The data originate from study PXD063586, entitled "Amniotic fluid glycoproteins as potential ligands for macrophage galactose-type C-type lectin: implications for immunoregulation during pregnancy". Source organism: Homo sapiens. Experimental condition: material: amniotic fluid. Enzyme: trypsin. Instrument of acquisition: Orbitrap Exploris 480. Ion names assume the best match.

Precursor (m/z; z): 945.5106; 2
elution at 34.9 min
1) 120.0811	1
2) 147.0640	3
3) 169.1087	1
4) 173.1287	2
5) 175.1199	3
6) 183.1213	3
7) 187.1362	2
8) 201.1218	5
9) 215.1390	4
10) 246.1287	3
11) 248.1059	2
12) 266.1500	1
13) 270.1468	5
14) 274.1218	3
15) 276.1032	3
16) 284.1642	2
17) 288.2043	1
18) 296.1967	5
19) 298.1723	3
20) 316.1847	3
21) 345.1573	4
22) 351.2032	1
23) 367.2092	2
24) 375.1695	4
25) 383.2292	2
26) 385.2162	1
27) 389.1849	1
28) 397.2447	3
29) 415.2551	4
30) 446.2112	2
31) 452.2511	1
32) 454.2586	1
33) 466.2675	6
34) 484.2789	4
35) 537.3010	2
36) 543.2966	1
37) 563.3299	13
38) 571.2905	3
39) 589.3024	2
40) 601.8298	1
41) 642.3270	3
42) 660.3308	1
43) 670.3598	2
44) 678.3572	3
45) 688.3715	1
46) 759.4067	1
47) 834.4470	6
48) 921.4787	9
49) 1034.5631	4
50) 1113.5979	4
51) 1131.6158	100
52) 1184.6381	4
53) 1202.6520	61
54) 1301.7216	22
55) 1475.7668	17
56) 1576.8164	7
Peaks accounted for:
m/z 120.0811: immonium F
m/z 173.1287: a2+
m/z 175.1199: y1+
m/z 201.1218: b2+
m/z 215.1390: internal TL
m/z 246.1287: internal C[+71.0371]V-CO
m/z 248.1059: internal TC[+71.0371]-CO
m/z 274.1218: internal C[+71.0371]V
m/z 276.1032: internal TC[+71.0371]
m/z 288.2043: y2+
m/z 296.1967: b3-H2O+
m/z 316.1847: internal TLT
m/z 345.1573: internal C[+71.0371]VA
m/z 375.1695: internal TC[+71.0371]V
m/z 389.1849: internal LTC[+71.0371]
m/z 397.2447: b4-H2O+
m/z 415.2551: b4+
m/z 563.3299: y4+
m/z 571.2905: b5-H2O+
m/z 589.3024: b5+
m/z 601.8298: y11++
m/z 670.3598: b6-H2O+
m/z 678.3572: y5+
m/z 688.3715: b6+
m/z 759.4067: b7+
m/z 834.4470: y7+
m/z 921.4787: y8+
m/z 1034.5631: y9+
m/z 1113.5979: b11+
m/z 1131.6158: y10+
m/z 1184.6381: y11-H2O+
m/z 1202.6520: y11+
m/z 1301.7216: y12+
m/z 1475.7668: y13+
m/z 1576.8164: y14+
Best match: VTLTC[+71.0371]VAPLSGVDFQLR
Certainty: 0.90
Precursor mass error: -0.8 ppm; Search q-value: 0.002; Source protein: Alpha-1B-glycoprotein (A1BG, P04217); Residues: 228-244; Protein's organism: Homo sapiens; Observed mass: 1889.007 Da; Order not shown by the fragments: V1-T2, F14-Q15